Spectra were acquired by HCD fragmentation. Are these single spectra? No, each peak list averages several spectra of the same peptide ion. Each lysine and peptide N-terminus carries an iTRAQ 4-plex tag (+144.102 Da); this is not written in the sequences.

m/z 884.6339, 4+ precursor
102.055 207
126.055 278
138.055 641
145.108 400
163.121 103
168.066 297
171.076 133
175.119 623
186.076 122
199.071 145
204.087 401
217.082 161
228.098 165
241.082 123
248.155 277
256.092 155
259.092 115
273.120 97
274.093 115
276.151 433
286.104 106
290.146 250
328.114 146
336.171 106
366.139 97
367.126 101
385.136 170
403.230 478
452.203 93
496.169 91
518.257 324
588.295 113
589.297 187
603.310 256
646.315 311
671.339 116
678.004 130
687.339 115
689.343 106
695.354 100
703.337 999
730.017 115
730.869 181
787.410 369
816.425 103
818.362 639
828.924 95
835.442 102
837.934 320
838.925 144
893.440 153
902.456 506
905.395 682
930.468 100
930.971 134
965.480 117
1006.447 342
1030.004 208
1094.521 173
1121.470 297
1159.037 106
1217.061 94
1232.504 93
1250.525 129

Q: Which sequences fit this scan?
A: MPSQTVSSSRPSALTEGS[Phospho]EEEDTSDGGADIDR
Match confidence: very high

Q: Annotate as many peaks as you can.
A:
- y7+, 703.337
- y9+, 905.395
- y8+, 818.362
- y1+, 175.119
- b16++, 902.456
- y3+, 403.230
- b1+, 276.151
- whole tag, 145.108
- b14++, 787.410
- y10+, 1006.447
- y4+, 518.257
- b15++, 837.934
- y6+, 646.315
- y11+, 1121.470
- a1+, 248.155
- b10++, 603.310
- y2+, 290.146
- b19-H3PO4++, 1030.004
- imm(E), 102.055
- y5+, 589.297
- b13++, 730.869
- b20-H3PO4++, 1094.521
- int. DT, 217.082
- b16-H2O++, 893.440
- int. DT-H2O, 199.071
- b17++, 930.971
- y12+, 1250.525
- int. EE-H2O, 241.082
- b18-H3PO4++, 965.480
- b5-H2O+, 671.339
- int. EE, 259.092
- b4+, 588.295
- b5+, 689.343
- b21-H3PO4++, 1159.037
- b12++, 695.354
- y2-NH3+, 273.120
- b15-H2O++, 828.924
- y12-H2O+, 1232.504